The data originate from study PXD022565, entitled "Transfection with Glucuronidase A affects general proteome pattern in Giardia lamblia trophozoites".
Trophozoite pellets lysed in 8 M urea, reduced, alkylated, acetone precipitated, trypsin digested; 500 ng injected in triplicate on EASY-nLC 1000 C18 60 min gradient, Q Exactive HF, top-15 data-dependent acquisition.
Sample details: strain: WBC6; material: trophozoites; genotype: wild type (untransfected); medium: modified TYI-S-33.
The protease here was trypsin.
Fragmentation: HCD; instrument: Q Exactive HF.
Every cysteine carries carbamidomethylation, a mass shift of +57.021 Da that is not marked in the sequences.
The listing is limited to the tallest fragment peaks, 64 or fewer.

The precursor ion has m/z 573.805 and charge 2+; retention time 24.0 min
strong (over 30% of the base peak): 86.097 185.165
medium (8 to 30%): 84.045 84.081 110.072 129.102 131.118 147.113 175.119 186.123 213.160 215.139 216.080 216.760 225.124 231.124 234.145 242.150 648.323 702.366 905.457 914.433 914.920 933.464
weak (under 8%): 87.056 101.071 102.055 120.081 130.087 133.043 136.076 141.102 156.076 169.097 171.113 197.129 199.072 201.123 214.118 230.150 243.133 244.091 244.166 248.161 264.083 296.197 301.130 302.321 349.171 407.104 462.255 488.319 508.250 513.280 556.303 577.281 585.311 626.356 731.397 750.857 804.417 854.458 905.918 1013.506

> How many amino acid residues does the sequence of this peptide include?
Residues: 11.

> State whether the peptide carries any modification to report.
No modification to report.

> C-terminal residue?
Lysine (K)

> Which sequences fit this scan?
LQTGVADLDSK (confidence 99%)

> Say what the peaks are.
84.045 immonium Q-NH3; 84.081 immonium K-NH3; 86.097 immonium L/I; 101.071 immonium Q; 129.102 y1-H2O; 130.087 y1-NH3; 147.113 y1; 225.124 b2-NH3; 234.145 y2; 242.150 b2; 349.171 y3; 462.255 y4; 508.250 y10-H2O 2+; 577.281 y5; 648.323 y6; 804.417 y8; 905.457 y9

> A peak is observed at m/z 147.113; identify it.
Assignment for m/z 147.113: y1, i.e. the last residue (K), charge 1+.